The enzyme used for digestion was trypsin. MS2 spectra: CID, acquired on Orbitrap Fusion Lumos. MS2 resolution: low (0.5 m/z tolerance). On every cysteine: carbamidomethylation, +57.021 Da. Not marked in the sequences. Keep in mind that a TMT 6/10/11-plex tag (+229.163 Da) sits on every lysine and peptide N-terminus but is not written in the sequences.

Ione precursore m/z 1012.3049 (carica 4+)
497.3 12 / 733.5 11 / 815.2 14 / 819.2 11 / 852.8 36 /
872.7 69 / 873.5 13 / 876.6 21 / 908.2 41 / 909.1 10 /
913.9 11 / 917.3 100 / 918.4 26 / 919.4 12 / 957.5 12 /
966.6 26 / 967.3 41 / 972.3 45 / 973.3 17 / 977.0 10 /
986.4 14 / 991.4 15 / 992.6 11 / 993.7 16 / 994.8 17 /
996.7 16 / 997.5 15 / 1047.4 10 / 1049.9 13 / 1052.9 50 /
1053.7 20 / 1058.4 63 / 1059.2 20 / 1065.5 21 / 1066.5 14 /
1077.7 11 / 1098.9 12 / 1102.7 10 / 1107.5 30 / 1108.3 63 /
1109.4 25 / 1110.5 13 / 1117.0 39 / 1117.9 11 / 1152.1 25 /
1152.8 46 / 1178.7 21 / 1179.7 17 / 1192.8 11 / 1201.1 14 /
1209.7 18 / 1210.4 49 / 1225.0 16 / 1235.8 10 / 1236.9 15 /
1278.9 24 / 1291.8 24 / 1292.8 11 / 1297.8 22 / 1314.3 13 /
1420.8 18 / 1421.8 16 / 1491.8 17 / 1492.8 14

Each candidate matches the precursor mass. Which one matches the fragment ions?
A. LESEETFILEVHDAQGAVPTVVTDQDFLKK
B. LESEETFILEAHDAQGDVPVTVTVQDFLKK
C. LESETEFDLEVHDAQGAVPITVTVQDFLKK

It is B, LESEETFILEAHDAQGDVPVTVTVQDFLKK. b and y ions that find a matching peak: 20 for A, 29 for B and 12 for C.

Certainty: 0.99
Matched peaks: 733.5 (y2), 815.2 (b12(2+)), 819.2 (y10(2+)), 852.8 (y19(3+)), 872.7 (b13(2+)), 908.2 (b14(2+)), 917.3 (y12(2+)), 966.6 (y13(2+)), 972.3 (b15(2+)), 993.7 (y4), 994.8 (y23(3+)), 1052.9 (y15(2+)), 1058.4 (b17(2+)), 1065.5 (b7), 1066.5 (b7 13C), 1107.5 (b18(2+)), 1117.0 (y16(2+)), 1152.1 (y17(2+)), 1178.7 (b8), 1179.7 (b8 13C), 1209.7 (y18(2+)), 1236.9 (y6), 1291.8 (b9), 1292.8 (b9 13C), 1420.8 (b10), 1421.8 (b10 13C), 1491.8 (b11), 1492.8 (b11 13C)